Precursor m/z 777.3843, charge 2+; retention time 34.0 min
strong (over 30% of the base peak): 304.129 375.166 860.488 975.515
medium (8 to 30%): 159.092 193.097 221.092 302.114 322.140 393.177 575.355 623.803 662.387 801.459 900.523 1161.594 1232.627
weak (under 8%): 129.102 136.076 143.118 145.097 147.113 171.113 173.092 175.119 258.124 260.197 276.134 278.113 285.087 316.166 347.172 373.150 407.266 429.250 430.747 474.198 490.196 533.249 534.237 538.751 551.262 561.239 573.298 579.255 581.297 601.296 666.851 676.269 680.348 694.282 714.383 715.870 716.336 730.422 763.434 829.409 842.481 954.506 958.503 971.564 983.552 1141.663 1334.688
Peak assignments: 147.113: y1 +K | 260.197: y2 +I | 407.266: y3 +F | 575.355: y5 +PA | 662.387: y6 +S | 763.434: y7 +T | 860.488: y8 +P | 430.747: y8 2+ | 975.515: y9 +D | 1161.594: y10 +W | 581.297: y10 2+ | 1232.627: y11 +A | 221.092: b2 +GY | 322.140: b3 +T | 393.177: b4 +A | 579.255: b5 +W | 694.282: b6 +D | 129.102: y1-H2O | 842.481: y8-H2O | 304.129: b3-H2O | 375.166: b4-H2O | 676.269: b6-H2O | 193.097: a2 | 551.262: a5 | 145.097: int. TA-CO | 173.092: int. TA | 258.124: int. AW | 302.114: int. WD | 316.166: int. PAF | 373.150: int. AWD | 429.250: int. PAFI | 474.198: int. TAWD | 601.296: int. PTSPAF | 136.076: imm Y | 159.092: imm W
Match: GYTAWDPTSPAFIK (secure, 99%)
PTMs: none; Theoretical neutral mass: 1552.7562 Da; Matched intensity: 78%; Backbone bonds with an ion: 11 of 13; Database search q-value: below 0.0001; Order not shown by the fragments: G1-Y2, P10-A11
Another precursor seems to contribute: AVISVHCHNDLGLAVANSLAAVR, charge 3, m/z 777.42; its peaks: 171.113: b2 | 175.119: y1 | 730.422: y7 | 801.459: y8 | 900.523: y9 | 971.564: y10 | 1141.663: y12

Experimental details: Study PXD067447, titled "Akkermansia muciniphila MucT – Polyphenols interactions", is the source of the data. Sample origin: Akkermansia muciniphila ATCC BAA-835. Sample conditions: strain: MucT (ATCC BAA-835); material: cells; medium: basal medium; treatment: vehicle control; time: 12 h. Digestion was done with trypsin. Run on Orbitrap Exploris 480, fragmented with HCD.